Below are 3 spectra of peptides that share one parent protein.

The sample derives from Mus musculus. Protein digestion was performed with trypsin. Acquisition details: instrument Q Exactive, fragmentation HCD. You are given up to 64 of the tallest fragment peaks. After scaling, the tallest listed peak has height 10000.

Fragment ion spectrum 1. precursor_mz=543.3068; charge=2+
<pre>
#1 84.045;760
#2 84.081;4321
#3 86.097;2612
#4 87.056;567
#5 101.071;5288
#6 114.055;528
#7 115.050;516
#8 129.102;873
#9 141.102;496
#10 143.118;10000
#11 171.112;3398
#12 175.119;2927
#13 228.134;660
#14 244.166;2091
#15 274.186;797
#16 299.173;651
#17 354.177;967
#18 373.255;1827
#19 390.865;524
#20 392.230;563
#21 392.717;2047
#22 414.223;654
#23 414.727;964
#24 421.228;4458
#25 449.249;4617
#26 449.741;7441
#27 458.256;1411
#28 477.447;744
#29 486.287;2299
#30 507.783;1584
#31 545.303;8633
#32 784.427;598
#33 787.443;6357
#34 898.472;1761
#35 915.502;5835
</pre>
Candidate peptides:
1. AVQK[+114.0429]GDVVR: almost certain
Annotation:
175.119 → y1
274.186 → y2
373.255 → y3
545.303 → y5
787.443 → y6
915.502 → y7
458.256 → y7++
507.783 → y8++
171.112 → b2
299.173 → b3
898.472 → y7-NH3
449.249 → y7-H2O++
449.741 → y7-NH3++
143.118 → a2
228.134 → int. VQ
84.045 → immonium Q-NH3
101.071 → immonium Q

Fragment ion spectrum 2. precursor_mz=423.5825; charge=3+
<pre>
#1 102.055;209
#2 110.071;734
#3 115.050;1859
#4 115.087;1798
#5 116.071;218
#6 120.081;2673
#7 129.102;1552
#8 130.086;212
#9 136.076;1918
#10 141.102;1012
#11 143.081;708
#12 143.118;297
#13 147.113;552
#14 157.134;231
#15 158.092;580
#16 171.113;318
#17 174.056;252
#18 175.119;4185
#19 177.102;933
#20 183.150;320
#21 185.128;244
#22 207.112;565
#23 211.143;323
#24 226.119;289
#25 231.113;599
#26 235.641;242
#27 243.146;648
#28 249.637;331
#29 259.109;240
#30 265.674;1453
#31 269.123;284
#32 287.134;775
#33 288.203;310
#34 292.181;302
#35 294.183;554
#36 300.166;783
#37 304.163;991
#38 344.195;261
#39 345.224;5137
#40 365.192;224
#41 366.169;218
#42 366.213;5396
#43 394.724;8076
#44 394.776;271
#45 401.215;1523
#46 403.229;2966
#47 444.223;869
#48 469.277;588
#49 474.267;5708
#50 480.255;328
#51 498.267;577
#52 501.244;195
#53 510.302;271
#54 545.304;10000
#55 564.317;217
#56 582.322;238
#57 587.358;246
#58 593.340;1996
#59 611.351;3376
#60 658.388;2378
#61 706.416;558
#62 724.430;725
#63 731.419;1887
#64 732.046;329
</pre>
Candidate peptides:
1. GK[+114.0429]TPLIAAVER: almost certain
Annotation:
175.119 → y1
304.163 → y2
403.229 → y3
474.267 → y4
545.304 → y5
658.388 → y6
300.166 → b2
401.215 → b3
498.267 → b4
249.637 → b4++
611.351 → b5
724.430 → b6
158.092 → y1-NH3
287.134 → y2-NH3
480.255 → b4-H2O
593.340 → b5-H2O
115.087 → int. AA-CO
143.081 → int. AA
143.118 → int. AV-CO
157.134 → int. IA-CO
171.113 → int. AV
183.150 → int. PL-CO
185.128 → int. IA
211.143 → int. PL
344.195 → int. K[+114.0429]T
102.055 → immonium E

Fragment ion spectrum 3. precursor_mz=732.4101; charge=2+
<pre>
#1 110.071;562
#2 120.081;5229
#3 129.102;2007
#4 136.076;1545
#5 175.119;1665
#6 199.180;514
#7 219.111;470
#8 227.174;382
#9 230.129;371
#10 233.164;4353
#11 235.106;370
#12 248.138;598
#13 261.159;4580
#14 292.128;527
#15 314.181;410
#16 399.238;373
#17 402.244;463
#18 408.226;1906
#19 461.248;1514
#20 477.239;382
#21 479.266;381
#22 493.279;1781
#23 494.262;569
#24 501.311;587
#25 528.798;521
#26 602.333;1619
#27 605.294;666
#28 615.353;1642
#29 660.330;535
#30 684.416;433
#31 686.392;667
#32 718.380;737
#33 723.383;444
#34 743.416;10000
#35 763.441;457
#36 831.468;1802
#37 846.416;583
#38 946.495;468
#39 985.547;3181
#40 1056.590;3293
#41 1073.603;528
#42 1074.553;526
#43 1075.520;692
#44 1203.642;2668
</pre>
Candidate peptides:
1. FLFAK[+114.0429]GANVNLR: almost certain
Annotation:
175.119 → y1
402.244 → y3
501.311 → y4
615.353 → y5
686.392 → y6
743.416 → y7
985.547 → y8
493.279 → y8++
1056.590 → y9
528.798 → y9++
1203.642 → y10
602.333 → y10++
261.159 → b2
408.226 → b3
479.266 → b4
461.248 → b4-H2O
233.164 → a2
219.111 → int. FA
314.181 → int. AK[+114.0429]
120.081 → immonium F

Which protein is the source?
2-5A-dependent ribonuclease (Rnasel, Q05921).

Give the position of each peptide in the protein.
AVQKGDVVR (32-40), FLFAKGANVNLR (143-154), GKTPLIAAVER (239-249).

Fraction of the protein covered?
covered=32; length=735 residues; coverage=4%